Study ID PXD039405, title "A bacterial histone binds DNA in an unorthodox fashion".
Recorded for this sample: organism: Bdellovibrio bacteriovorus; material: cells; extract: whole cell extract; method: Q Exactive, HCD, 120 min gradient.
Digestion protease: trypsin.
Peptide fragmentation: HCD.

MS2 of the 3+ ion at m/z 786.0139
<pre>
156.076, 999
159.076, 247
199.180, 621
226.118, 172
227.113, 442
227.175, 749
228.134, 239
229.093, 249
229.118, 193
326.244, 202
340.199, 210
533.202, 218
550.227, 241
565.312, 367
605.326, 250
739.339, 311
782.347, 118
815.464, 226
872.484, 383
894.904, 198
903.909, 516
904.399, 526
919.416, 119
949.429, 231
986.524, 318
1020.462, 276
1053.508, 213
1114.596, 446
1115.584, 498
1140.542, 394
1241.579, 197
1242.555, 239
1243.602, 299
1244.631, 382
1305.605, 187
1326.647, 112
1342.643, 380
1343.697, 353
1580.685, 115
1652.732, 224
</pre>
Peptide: GTNNYGSVEEIQDHSC(cam)PQLAH
Estimated probability: 0.90
Lower-ranked matches: n/a
Mods: carbamidomethylation on C16 | Molecular formula: C97H146N30O37S | Backbone bonds with an ion: 9 of 20 | From protein: CDP-diacylglycerol pyrophosphatase (B9G79_15770, A0A1Z3NBX0) | Location: 239-259 | Precursor neutral mass: 2355.020 Da | Stretches of unproven order: G1-T2, N3-Y5, G6-V8, I11-D13, H14-C16, P17-Q18
Explained peaks:
156.076 → y1
159.076 → b2
226.118 → y4-NH3^2
227.113 → y2
340.199 → y3
533.202 → b5-NH3
550.227 → b5
565.312 → y5
782.347 → y13^2
894.904 → y16-H2O^2
903.909 → y16^2
949.429 → y8
1305.605 → y11
Probably co-isolated: IIVEGANGPITNAATK/2 at m/z 784.94, with b2 227.175, b3 326.244, y6 605.326, y8 815.464, y9 872.484, y10 986.524